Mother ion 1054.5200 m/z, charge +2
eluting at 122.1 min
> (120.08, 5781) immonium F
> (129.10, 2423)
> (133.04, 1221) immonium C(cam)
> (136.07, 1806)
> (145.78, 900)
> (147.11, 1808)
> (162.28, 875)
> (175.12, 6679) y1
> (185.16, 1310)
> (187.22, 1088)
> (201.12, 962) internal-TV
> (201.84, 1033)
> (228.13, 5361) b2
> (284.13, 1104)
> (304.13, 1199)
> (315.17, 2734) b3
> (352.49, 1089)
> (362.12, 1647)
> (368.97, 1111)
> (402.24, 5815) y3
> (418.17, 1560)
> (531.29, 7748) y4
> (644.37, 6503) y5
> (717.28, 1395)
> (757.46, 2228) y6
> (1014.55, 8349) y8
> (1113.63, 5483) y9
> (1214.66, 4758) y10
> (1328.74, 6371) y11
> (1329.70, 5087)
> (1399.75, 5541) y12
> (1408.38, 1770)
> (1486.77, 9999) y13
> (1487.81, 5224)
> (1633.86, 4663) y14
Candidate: INSC(cam)FSANTVEQILENLR
Match probability: 0.99
Other possibilities: none in contention
PTMs: carbamidomethylation on C4
Formula: C89H146N26O31S
Calculated mass: 2107.0368 Da
Share of listed intensity explained: 74%
Bond coverage: 14 of 17
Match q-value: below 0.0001
Taxon: Rattus norvegicus
Precursor neutral mass: 2107.025 Da
Residues whose order the peaks leave open: I1-N2, E11-Q12, N16-L17

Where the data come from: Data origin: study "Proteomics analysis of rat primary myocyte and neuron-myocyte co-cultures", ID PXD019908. organism=Rattus norvegicus. The protease here was trypsin. Spectrometer: Q Exactive.